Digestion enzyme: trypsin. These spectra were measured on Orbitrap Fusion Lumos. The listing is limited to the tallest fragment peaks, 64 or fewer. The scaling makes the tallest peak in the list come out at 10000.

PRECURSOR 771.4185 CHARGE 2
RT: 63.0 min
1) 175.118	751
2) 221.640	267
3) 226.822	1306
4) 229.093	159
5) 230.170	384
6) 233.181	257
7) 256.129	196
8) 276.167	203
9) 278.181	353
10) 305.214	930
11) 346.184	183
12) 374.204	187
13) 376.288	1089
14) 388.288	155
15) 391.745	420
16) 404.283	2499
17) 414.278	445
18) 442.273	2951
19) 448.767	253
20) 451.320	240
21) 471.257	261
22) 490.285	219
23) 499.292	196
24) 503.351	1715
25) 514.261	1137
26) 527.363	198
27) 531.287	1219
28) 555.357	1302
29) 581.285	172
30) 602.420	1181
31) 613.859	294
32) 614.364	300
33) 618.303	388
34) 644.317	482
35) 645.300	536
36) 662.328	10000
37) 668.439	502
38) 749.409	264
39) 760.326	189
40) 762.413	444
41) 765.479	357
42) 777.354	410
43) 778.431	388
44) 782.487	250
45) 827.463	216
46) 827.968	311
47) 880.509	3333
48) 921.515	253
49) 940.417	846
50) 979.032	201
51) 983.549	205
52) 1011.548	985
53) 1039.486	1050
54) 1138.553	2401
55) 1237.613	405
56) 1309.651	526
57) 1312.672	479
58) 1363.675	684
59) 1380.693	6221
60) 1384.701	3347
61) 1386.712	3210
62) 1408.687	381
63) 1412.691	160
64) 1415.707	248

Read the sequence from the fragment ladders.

Precursor neutral mass is 1540.822 Da (m/z 771.4185, charge state 2+).

y ladder (C-terminus first), start = water + proton (19.018):
y1 175.118: +156.100 = R
y2 276.167: +101.049 = T
y(n) 531.287: +255.120 = residues not identified by this step
y(n) 662.328: +131.041 = M
y(n) 777.354: +115.026 = D
y(n) 940.417: +163.063 = Y
y(n) 1039.486: +99.069 = V
y(n) 1138.553: +99.067 = V
MH+ - last y ion: 403.28 = V with the terminal +304.21

b ladder (N-terminus first), start = proton (1.007):
b1 404.283: +403.276 = V with the terminal +304.21
b2 503.351: +99.068 = V
b3 602.420: +99.069 = V
b4 765.479: +163.059 = Y
b5 880.509: +115.030 = D
b6 1011.548: +131.039 = M

From these steps alone: (+304.21)-VVVYDM<gap 255.120>TR.

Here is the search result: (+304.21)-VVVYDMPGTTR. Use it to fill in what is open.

255.120: PGT, 255.122 by calculation
The whole peptide comes to 1540.824 Da, against 1540.822 measured.

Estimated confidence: secure
Identified fragments:
175.118	y1
256.129	int PGT
276.167	y2
305.214	intact tag
376.288	a1
404.283	b1
503.351	b2
514.261	y5-NH3
531.287	y5
602.420	b3
644.317	y6-H2O
645.300	y6-NH3
662.328	y6
760.326	y7-NH3
762.413	prec-H2O++
765.479	b4
777.354	y7
880.509	b5
940.417	y8
983.549	a6
1011.548	b6
1039.486	y9
1138.553	y10